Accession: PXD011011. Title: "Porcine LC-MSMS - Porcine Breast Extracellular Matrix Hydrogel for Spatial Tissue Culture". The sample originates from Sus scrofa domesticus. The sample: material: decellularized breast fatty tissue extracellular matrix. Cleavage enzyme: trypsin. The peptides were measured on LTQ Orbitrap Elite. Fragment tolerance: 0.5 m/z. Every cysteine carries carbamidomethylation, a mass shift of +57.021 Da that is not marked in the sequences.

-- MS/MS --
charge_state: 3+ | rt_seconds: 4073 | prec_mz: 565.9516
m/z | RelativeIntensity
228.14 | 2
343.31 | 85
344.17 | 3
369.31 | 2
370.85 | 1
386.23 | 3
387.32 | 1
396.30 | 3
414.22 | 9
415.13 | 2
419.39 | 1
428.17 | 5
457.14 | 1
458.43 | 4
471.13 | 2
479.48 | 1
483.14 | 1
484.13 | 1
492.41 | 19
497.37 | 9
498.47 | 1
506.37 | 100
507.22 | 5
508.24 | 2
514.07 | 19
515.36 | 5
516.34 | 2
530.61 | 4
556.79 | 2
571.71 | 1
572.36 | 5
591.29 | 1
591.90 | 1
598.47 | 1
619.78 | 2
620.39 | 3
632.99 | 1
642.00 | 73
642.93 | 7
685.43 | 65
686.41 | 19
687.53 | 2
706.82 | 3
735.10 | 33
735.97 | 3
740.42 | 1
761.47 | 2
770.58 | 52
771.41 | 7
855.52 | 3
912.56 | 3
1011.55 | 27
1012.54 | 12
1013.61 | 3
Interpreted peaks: 506.37 -> b11^2, 343.31 -> y7^2, 642.00 -> y13^2, 685.43 -> y7, 770.58 -> y16^2, 735.10 -> y15^2, 1011.55 -> b11, 514.07 -> y16^3, 686.41 -> y7 iso1, 1012.54 -> b11 iso1, 414.22 -> b5, 497.37 -> y5-H2O or b11-H2O^2, 572.36 -> y6, 428.17 -> b9^2, 515.36 -> y5, 458.43 -> y4, 396.30 -> b5-H2O, 912.56 -> b10, 855.52 -> b9, 386.23 -> a5, 415.13 -> b5 iso1
Assignment: GVAGEP[Oxidation]GRDGVP[Oxidation]GGP[Oxidation]GLR [75%]